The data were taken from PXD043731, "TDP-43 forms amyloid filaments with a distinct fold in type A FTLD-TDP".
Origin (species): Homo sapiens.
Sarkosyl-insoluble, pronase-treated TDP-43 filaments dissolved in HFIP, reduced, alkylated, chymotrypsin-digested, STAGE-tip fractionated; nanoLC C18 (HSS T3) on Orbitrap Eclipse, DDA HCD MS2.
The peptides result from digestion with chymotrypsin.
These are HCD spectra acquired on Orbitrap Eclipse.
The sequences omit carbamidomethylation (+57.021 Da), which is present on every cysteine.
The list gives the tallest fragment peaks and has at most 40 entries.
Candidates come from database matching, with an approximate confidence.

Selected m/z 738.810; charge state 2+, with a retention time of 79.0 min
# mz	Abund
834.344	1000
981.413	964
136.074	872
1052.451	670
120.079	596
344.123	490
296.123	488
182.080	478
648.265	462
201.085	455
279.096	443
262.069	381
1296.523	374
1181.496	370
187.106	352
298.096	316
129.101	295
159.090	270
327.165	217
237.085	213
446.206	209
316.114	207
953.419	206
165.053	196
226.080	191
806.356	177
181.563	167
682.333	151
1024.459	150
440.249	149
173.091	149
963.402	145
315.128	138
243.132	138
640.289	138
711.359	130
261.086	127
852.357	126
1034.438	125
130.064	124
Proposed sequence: KAMDSDWFAENY
Probability correct: 0.99
Modifications: none; Theoretical neutral mass: 1475.6027 Da; Explained intensity: 64%; From protein: Trifunctional enzyme subunit beta, mitochondrial (HADHB, P55084); Residues: 391-402; Taxon: Homo sapiens; Observed mass: 1475.605 Da; Order not shown by the fragments: K1-D4, S5-D6
Assignments:
120.079,Imm-F
136.074,Imm-Y
159.090,Imm-W
173.091,int(AE-CO)
182.080,y(1)
201.085,int(AE)
279.096,y(2)-NH3
296.123,y(2)
315.128,int(AEN)
446.206,b(4)
648.265,b(6)
834.344,b(7)
953.419,a(8)
963.402,b(8)-H2O
981.413,b(8)
1024.459,a(9)
1034.438,b(9)-H2O
1052.451,b(9)
1181.496,b(10)